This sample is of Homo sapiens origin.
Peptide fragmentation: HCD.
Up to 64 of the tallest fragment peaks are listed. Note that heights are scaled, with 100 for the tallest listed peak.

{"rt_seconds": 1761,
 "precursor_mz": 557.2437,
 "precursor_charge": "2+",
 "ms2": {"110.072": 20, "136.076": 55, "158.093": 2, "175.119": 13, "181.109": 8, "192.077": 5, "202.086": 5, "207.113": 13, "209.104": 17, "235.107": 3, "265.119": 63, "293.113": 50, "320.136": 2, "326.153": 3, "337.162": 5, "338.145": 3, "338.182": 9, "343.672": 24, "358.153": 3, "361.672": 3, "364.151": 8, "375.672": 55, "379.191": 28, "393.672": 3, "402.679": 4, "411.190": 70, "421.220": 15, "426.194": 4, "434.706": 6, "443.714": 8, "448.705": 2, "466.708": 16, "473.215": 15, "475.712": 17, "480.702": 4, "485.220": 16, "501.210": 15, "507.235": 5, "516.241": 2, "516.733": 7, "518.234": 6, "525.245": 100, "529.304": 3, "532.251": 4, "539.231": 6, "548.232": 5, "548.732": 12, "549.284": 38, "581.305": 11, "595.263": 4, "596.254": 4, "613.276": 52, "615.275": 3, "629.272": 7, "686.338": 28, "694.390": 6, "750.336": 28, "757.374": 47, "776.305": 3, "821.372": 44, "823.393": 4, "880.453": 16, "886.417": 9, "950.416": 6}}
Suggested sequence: YEAHQM[Oxidation]YR (very strong, 99%)
Modifications: oxidation on M6
Formula: C48H68N14O15S
Theoretical neutral mass: 1112.4709 Da
Mass error: +1.7 ppm
Explained intensity: 85%
Taxon: Homo sapiens
Measured neutral mass: 1112.473 Da
Stretches of unproven order: none
Fragment matches: 175.119 -> y1; 338.182 -> y2; 485.220 -> y3; 613.276 -> y4; 750.336 -> y5; 375.672 -> y5^2; 821.372 -> y6; 411.190 -> y6^2; 950.416 -> y7; 475.712 -> y7^2; 293.113 -> b2; 364.151 -> b3; 501.210 -> b4; 629.272 -> b5; 776.305 -> b6; 158.093 -> y1-NH3; 421.220 -> y3-CH4SO; 595.263 -> y4-H2O; 596.254 -> y4-NH3; 686.338 -> y5-CH4SO; 343.672 -> y5-CH4SO^2; 757.374 -> y6-CH4SO; 379.191 -> y6-CH4SO^2; 402.679 -> y6-NH3^2; 886.417 -> y7-CH4SO; 443.714 -> y7-CH4SO^2; 466.708 -> y7-H2O^2; 265.119 -> a2; 473.215 -> a4; 525.245 -> parent-CH4SO^2; 548.232 -> parent-H2O^2; 548.732 -> parent-NH3^2; 181.109 -> int(AH-CO); 209.104 -> int(AH); 320.136 -> int(EAH-H2O); 337.162 -> int(AHQ); 338.145 -> int(EAH); 110.072 -> immonium H; 136.076 -> immonium Y